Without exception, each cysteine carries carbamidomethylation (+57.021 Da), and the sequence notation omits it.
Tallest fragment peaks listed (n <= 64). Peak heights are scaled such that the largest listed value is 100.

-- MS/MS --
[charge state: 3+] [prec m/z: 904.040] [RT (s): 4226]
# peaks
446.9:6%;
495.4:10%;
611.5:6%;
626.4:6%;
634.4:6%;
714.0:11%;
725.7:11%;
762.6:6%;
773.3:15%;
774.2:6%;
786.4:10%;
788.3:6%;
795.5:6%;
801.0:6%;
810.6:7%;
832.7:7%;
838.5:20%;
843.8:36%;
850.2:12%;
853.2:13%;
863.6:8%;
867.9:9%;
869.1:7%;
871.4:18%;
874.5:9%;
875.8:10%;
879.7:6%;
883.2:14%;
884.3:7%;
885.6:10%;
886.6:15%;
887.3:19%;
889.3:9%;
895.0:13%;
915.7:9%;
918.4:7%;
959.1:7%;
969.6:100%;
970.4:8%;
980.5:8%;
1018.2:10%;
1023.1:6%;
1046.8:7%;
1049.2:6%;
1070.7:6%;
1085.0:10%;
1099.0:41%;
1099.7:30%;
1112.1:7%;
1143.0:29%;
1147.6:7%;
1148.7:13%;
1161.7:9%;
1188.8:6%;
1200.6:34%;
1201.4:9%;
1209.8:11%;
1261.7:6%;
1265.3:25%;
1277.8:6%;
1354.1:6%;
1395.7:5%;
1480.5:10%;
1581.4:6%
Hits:
1) [Carbamyl]-NLHYFNSDSFASHPNYPYSDEY | 70%
Measured neutral mass: 2709.098 Da
Annotation: 969.6 [b16 2+]; 1099.0 [b18 2+]; 843.8 [b21 3+]; 1200.6 [b20 2+]; 1143.0 [b19 2+ or y19-H2O 2+]; 1265.3 [b21 2+]; 773.3 [y6]; 714.0 [b12 2+]; 1018.2 [b17 2+]; 786.4 [y13-H2O 2+]; 1147.6 [y9]; 918.4 [y7-H2O]; 774.2 [y6 M+1]; 795.5 [y13 2+]; 1070.7 [y18 2+]

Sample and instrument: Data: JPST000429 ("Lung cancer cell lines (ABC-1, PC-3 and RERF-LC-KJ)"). Sample origin: Homo sapiens. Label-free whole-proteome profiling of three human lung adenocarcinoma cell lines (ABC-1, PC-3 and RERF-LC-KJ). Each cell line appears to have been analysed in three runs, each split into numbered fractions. Sample details: strain: PC-3; material: cells; health: lung adenocarcinoma. Protein digestion was performed with trypsin. Spectra were recorded on LTQ Orbitrap using CID fragmentation. Low-resolution MS/MS; allow 0.5 m/z on fragment masses.